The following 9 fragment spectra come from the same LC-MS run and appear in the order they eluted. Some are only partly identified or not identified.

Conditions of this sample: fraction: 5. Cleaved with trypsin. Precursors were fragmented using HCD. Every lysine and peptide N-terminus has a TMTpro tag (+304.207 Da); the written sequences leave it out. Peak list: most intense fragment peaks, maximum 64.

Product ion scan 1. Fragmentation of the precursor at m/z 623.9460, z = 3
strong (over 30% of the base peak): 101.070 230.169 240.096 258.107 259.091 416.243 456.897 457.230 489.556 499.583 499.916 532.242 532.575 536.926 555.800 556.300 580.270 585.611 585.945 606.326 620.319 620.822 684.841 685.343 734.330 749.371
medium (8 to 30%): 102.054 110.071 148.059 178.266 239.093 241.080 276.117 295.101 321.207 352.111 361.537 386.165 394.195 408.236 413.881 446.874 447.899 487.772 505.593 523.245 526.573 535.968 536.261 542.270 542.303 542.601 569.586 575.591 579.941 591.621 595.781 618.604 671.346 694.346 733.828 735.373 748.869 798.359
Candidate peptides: {"SRTPS[+79.9663]ASHEEQQE": "40%", "SRT[+79.9663]PSASHEEQQE": "30%", "S[+79.9663]RTPSASHEEQQE": "15%", "SRTPSAS[+79.9663]HEEQQE": "10%"}
Too few site-determining ions to place the modification firmly.
Peak assignments (top candidate): 148.06 [y1+]; 276.12 [y2+]; 536.26 [b7++]; 733.83 [b10++]; 258.11 [y2-H2O+]; 259.09 [y2-NH3+]; 386.17 [y3-H2O+]; 408.24 [b5-H3PO4++]; 555.80 [b8-H3PO4++]; 595.78 [b8-H2O++]; 620.32 [b9-H3PO4++]; 684.84 [b10-H3PO4++]; 748.87 [b11-H3PO4++]; 101.07 [imm. Q]; 102.05 [imm. E]; 110.07 [imm. H]; 620.82 [b9-H3PO4++ 13C]

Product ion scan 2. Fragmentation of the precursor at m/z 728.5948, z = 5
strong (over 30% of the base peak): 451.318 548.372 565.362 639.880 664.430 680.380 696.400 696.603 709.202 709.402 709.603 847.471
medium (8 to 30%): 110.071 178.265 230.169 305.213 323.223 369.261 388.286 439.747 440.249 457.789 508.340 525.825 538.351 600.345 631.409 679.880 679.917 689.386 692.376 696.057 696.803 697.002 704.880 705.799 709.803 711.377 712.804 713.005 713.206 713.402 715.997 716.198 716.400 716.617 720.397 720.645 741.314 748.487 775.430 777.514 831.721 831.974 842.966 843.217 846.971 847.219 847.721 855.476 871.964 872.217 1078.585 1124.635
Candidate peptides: {"KPSELN[+0.9840]GEAS[+79.9663]KSQEM[+15.9949]VHLVNK": "80%"}
Peak assignments: 451.32 [y1+]; 565.36 [y2+]; 664.43 [y3+]; 777.51 [y4+]; 457.79 [y5++]; 369.26 [b1++]; 525.83 [b4++]; 639.88 [b6++]; 110.07 [imm. H]; 305.21 [tag ion]

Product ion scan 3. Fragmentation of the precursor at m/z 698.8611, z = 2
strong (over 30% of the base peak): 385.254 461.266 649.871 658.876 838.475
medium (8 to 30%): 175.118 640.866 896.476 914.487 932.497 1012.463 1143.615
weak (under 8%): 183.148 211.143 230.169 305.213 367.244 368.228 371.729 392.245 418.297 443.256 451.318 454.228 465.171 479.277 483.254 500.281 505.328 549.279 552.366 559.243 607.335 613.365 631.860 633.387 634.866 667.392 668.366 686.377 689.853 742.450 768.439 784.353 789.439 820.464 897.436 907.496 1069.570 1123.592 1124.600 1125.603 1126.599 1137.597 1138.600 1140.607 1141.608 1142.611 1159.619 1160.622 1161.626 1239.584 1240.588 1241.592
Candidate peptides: {"SS[+79.9663]PQLDPLR": "99%"}
Molecular formula: C51[13C]7H99N14[15N]2O21P
Mass error: -0.5 ppm
Peak assignments: 175.12 [y1+]; 385.25 [y3+]; 500.28 [y4+]; 613.37 [y5+]; 838.48 [y7+]; 392.25 [b1+]; 559.24 [b2+]; 784.35 [b4+]; 897.44 [b5+]; 1012.46 [b6+]; 367.24 [y3-H2O+]; 368.23 [y3-NH3+]; 483.25 [y4-NH3+]; 820.46 [y7-H2O+]; 907.50 [y8-H3PO4+]; 461.27 [b2-H3PO4+]; 686.38 [b4-H3PO4+]; 914.49 [b6-H3PO4+]; 649.87 [parent-H3PO4++]; 689.85 [parent-H2O++]; 183.15 [internal PL-CO]; 211.14 [internal PL]; 454.23 [internal PQLD]; 305.21 [tag ion]

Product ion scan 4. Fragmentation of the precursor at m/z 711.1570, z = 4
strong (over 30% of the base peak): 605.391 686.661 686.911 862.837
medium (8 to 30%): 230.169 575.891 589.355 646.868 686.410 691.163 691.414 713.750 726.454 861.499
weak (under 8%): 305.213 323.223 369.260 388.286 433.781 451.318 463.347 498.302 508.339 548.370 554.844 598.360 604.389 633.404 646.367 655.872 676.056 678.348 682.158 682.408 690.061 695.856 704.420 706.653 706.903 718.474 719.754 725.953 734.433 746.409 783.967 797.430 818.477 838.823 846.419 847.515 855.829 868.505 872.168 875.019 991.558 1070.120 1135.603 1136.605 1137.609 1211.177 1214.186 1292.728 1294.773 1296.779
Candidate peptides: {"KEELS[+79.9663]DSVDKLPGK": "99%"}
Molecular formula: C98[13C]28H214N21[15N]8O40P
Mass error: -1.9 ppm
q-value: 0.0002
Peak assignments: 451.32 [y1+]; 508.34 [y2+]; 605.39 [y3+]; 718.47 [y4+]; 575.89 [y5++]; 633.40 [y6++]; 726.45 [y8++]; 783.97 [y9++]; 369.26 [b1++]; 433.78 [b2++]; 498.30 [b3++]; 554.84 [b4++]; 695.86 [b6++]; 846.42 [b9++]; 746.41 [b11+++]; 818.48 [y10-H3PO4++]; 875.02 [y11-H3PO4++]; 589.36 [b5-H3PO4++]; 1292.73 [b6-H3PO4+]; 646.87 [b6-H3PO4++]; 797.43 [b9-H3PO4++]; 1070.12 [b11-H3PO4++]; 686.66 [parent-H3PO4++++]; 706.65 [parent-H2O++++]; 706.90 [parent-NH3++++]; 734.43 [internal SVDK]; 305.21 [tag ion]; 686.91 [parent-H3PO4++++ 13C]

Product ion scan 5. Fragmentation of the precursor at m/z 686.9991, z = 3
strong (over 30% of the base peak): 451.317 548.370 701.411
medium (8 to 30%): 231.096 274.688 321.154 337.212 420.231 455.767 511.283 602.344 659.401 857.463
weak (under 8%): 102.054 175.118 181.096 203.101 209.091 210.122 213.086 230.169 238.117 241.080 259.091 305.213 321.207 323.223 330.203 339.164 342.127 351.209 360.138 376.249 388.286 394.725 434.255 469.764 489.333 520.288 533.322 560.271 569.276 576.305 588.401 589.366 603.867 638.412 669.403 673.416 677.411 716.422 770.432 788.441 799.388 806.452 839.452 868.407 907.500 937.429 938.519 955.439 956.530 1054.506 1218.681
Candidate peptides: {"EVS[+79.9663]VSS[+79.9663]VTEEPK": "85%", "EVS[+79.9663]VS[+79.9663]SVTEEPK": "15%"}
Too few site-determining ions to place the modification firmly.
Molecular formula: C70[13C]14H143N15[15N]4O35P2
Mass error: -3.2 ppm
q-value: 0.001
Peak assignments (top candidate): 451.32 [y1+]; 548.37 [y2+]; 274.69 [y2++]; 677.41 [y3+]; 806.45 [y4+]; 907.50 [y5+]; 434.26 [b1+]; 533.32 [b2+]; 799.39 [b4+]; 659.40 [y3-H2O+]; 330.20 [y3-H2O++]; 394.73 [y4-H2O++]; 602.34 [b3-H3PO4+]; 701.41 [b4-H3PO4+]; 788.44 [b5-H3PO4+]; 868.41 [b5-H2O+]; 955.44 [b6-H3PO4+]; 1054.51 [b7-H3PO4+]; 203.10 [internal TE-CO]; 213.09 [internal TE-H2O]; 231.10 [internal TE]; 241.08 [internal EE-H2O]; 259.09 [internal EE]; 342.13 [internal TEE-H2O]; 360.14 [internal TEE]; 102.05 [imm. E]; 305.21 [tag ion]

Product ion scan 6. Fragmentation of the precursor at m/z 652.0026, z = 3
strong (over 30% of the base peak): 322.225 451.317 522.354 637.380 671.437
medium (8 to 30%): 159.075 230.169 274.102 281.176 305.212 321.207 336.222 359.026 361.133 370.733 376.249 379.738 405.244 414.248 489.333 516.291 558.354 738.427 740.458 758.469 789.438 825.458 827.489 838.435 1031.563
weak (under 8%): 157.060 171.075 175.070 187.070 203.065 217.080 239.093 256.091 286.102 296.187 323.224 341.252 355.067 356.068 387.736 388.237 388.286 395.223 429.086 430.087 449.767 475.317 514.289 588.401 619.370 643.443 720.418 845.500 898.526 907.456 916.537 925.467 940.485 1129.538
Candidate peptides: {"ALS[+79.9663]LSSADSTDAK": "99%"}
Molecular formula: C67[13C]14H139N16[15N]4O32P
Mass error: -4.8 ppm
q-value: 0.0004
Peak assignments: 451.32 [y1+]; 522.35 [y2+]; 637.38 [y3+]; 738.43 [y4+]; 825.46 [y5+]; 940.49 [y6+]; 376.25 [b1+]; 489.33 [b2+]; 1129.54 [b8+]; 619.37 [y3-H2O+]; 720.42 [y4-H2O+]; 558.35 [b3-H3PO4+]; 671.44 [b4-H3PO4+]; 758.47 [b5-H3PO4+]; 838.44 [b5-H2O+]; 845.50 [b6-H3PO4+]; 925.47 [b6-H2O+]; 916.54 [b7-H3PO4+]; 1031.56 [b8-H3PO4+]; 157.06 [internal SS-H2O]; 159.08 [internal SA]; 175.07 [internal SS]; 187.07 [internal AD]; 203.07 [internal DS]; 217.08 [internal TD]; 256.09 [internal SAD-H2O]; 274.10 [internal SAD]; 361.13 [internal SSAD]; 305.21 [tag ion]

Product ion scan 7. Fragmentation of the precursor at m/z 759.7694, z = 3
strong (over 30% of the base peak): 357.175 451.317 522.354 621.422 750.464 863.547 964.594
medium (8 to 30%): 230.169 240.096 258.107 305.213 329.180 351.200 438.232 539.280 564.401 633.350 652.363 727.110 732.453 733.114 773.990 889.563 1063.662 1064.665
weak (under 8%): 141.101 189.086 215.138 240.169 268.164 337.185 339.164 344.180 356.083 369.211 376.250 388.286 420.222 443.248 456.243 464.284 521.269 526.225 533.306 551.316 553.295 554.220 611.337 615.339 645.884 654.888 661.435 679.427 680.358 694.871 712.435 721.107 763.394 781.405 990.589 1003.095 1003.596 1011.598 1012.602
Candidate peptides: {"ASTS[+79.9663]PQKPLDLK": "70%", "AS[+79.9663]TSPQKPLDLK": "15%", "AST[+79.9663]SPQKPLDLK": "10%"}
Too few site-determining ions to place the modification firmly.
Peak assignments (top candidate): 451.32 [y1+]; 564.40 [y2+]; 679.43 [y3+]; 889.56 [y5+]; 661.44 [y6++]; 773.99 [y8++]; 376.25 [b1+]; 694.87 [b7++]; 633.35 [b4-H3PO4+]; 645.88 [b7-H3PO4++]; 727.11 [parent-H3PO4+++]; 356.08 [internal STS[+79.9663]]; 305.21 [tag ion]

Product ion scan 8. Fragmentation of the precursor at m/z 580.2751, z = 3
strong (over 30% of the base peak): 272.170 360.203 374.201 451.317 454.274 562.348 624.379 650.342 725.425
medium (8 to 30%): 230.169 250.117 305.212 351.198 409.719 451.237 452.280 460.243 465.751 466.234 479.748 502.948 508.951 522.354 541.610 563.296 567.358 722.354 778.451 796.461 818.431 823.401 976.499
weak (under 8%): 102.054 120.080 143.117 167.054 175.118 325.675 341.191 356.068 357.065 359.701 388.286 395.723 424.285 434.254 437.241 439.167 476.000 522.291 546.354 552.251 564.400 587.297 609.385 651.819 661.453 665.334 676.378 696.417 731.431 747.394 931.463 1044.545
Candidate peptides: {"FES[+79.9663]PATGILS[+79.9663]PR": "95%"}
Molecular formula: C65[13C]7H118N16[15N]2O27P2
Mass error: -1.7 ppm
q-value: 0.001
Peak assignments: 175.12 [y1+]; 272.17 [y2+]; 439.17 [y3+]; 552.25 [y4+]; 665.33 [y5+]; 722.35 [y6+]; 823.40 [y7+]; 452.28 [b1+]; 341.19 [y3-H3PO4+]; 454.27 [y4-H3PO4+]; 567.36 [y5-H3PO4+]; 624.38 [y6-H3PO4+]; 725.43 [y7-H3PO4+]; 796.46 [y8-H3PO4+]; 650.34 [b3-H3PO4+]; 747.39 [b4-H3PO4+]; 818.43 [b5-H3PO4+]; 976.50 [b7-H3PO4+]; 424.29 [a1+]; 102.05 [imm. E]; 120.08 [imm. F]; 305.21 [tag ion]

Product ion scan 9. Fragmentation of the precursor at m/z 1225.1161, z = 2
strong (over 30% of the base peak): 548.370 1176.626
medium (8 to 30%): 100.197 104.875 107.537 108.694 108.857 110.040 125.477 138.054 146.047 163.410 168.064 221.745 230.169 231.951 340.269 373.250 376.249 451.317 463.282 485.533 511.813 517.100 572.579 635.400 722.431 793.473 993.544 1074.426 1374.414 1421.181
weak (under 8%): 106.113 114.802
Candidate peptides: {"ASLGS[+79.9663]LEGEVEAEASSPK": "90%"}
Molecular formula: C89[13C]14H172N21[15N]4O40P
Mass error: -4.3 ppm
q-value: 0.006
Peak assignments: 451.32 [y1+]; 548.37 [y2+]; 635.40 [y3+]; 722.43 [y4+]; 793.47 [y5+]; 993.54 [y7+]; 376.25 [b1+]; 463.28 [b2+]